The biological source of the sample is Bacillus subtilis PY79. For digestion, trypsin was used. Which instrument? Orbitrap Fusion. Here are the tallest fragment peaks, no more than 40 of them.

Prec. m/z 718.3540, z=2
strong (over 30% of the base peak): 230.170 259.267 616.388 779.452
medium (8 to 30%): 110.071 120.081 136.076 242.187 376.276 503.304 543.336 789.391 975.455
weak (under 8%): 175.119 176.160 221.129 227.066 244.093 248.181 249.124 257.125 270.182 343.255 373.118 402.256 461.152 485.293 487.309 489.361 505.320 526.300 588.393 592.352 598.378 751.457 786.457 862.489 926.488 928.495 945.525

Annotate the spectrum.
b2 +[TMT6plex]-TA = 402.256, b3 +T = 503.304, b4 +I = 616.388, b5 +Y = 779.452, b6 +M[Oxidation] = 926.488, y2-H2O = 244.093, b3-H2O = 485.293, b4-H2O = 598.378, b6-CH4SO = 862.489, a4 = 588.393, a5 = 751.457, imm F = 120.081, imm Y = 136.076, whole tag = 230.170

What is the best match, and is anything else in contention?
[TMT6plex]-TATIYM[Oxidation]TFEN
Confidence in the match: 99%

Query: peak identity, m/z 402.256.
Peak m/z 402.256 -> b2: the first 2 residues (TA), charge 1+.

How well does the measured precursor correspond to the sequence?
By calculation the m/z is 718.3525, which means an error of +2.1 ppm.